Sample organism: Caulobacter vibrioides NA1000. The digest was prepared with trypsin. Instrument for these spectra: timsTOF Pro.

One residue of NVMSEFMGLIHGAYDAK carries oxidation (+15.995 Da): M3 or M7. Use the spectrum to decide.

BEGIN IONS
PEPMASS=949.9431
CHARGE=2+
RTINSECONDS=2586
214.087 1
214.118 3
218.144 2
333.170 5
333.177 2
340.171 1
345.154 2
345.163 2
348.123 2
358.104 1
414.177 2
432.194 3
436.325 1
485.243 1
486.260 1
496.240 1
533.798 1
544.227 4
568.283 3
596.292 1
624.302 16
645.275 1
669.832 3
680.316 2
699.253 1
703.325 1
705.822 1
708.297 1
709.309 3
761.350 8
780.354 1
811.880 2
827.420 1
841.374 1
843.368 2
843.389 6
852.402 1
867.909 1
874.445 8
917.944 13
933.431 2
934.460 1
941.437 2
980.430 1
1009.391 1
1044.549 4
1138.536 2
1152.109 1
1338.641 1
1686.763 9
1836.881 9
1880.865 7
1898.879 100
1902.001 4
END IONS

The site turns out to be M7: NVMSEFM(+15.99)GLIHGAYDAK. b3+ at 345.163, b4+ at 432.194 and y12++ at 669.832 can be explained by M7 but not by M3.

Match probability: 0.99
Identified fragments: 1898.879 -> parent+; 624.302 -> y6+; 917.944 -> parent-CH4SO++; 874.445 -> y8+; 761.350 -> y7+; 843.389 -> y15++; 1044.549 -> y10+; 214.118 -> b2+; 669.832 -> y12++; 432.194 -> b4+; 333.177 -> y3+; 941.437 -> parent-NH3++; 345.163 -> b3+; 348.123 -> int MSE; 414.177 -> b4-H2O+; 1138.536 -> b10+; 496.240 -> y4+; 708.297 -> b6+; 1338.641 -> y12+; 841.374 -> b15++; 596.292 -> y11++